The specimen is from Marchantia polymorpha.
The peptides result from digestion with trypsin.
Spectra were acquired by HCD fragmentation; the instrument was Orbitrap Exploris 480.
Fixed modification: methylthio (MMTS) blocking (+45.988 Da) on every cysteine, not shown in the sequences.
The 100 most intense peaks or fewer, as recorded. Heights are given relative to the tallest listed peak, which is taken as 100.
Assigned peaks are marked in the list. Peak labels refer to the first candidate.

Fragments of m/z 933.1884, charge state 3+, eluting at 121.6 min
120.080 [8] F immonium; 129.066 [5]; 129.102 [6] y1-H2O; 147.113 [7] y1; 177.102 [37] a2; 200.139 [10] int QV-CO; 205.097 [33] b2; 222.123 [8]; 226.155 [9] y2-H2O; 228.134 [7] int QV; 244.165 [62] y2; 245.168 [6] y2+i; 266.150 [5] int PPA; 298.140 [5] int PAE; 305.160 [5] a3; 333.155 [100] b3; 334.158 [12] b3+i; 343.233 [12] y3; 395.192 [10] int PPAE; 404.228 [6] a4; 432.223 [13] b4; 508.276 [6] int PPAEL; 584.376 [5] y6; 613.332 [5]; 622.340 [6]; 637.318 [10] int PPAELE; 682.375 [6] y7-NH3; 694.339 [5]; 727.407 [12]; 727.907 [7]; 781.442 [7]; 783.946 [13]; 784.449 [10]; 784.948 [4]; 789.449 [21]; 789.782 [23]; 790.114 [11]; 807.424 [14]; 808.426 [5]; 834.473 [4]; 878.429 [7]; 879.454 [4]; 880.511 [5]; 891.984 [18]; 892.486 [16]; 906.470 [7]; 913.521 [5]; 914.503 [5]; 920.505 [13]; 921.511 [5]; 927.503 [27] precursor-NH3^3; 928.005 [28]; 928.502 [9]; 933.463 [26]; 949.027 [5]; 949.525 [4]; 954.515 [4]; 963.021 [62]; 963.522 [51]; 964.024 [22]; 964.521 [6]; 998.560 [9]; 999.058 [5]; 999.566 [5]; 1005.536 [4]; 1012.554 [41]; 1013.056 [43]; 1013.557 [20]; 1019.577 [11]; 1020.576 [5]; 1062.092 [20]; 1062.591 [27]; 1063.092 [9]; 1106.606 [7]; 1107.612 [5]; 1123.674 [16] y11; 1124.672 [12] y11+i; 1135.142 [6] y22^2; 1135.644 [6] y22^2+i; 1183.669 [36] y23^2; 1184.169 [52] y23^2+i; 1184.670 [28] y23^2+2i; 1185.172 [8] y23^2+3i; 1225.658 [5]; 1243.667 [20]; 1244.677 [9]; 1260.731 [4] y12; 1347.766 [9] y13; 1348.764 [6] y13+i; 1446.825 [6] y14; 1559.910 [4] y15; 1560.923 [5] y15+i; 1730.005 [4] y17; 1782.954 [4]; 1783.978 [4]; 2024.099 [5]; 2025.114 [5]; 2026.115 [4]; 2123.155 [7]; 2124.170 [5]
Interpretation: GFQVPPAELEGILVSHPLITDAAVVPK
Chance of being right: 0.99
Calculated monoisotopic mass: 2796.5426 Da
Cleavages seen: 14 of 26
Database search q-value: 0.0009
From protein: 4-coumarate--CoA ligase (AXG93_1953s1040, A0A176VST6)
Residues: 457-483
Organism: Marchantia polymorpha
Neutral mass: 2796.543 Da
Stretches of unproven order: G1-F2, P6-E10, G11-I12, P17-D21, A22-V24